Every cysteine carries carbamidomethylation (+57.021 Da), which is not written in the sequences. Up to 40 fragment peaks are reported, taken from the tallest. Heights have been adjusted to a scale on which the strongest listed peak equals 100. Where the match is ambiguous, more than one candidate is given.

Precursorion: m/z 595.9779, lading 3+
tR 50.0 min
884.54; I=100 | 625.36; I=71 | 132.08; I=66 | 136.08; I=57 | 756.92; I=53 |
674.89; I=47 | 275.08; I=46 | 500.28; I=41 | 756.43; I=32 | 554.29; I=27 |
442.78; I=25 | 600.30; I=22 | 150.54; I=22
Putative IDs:
1. NCYVDLHPLSELVVK	90%
Formula: C80H128N20O24S
Calculated mass: 1784.9131 Da
Bonds covered: 4 of 14
Protein's organism: Caenorhabditis elegans
Observed mass: 1784.912 Da
Residues the ladder does not order: N1-C2, D5-H7, P8-K15
Fragment matches: y8 = 884.54, y8²⁺ = 442.78, y11²⁺ = 625.36, y12²⁺ = 674.89, b2 = 275.08, Y immonium = 136.08

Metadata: The sample material stems from Caenorhabditis elegans. Sample details: material: embryos; treatment: heat stress (26 °C); extract: GFP-Trap immunoprecipitation. The proteins were cleaved with trypsin. Instrument used: Orbitrap Exploris 480. Fragmentation used: HCD.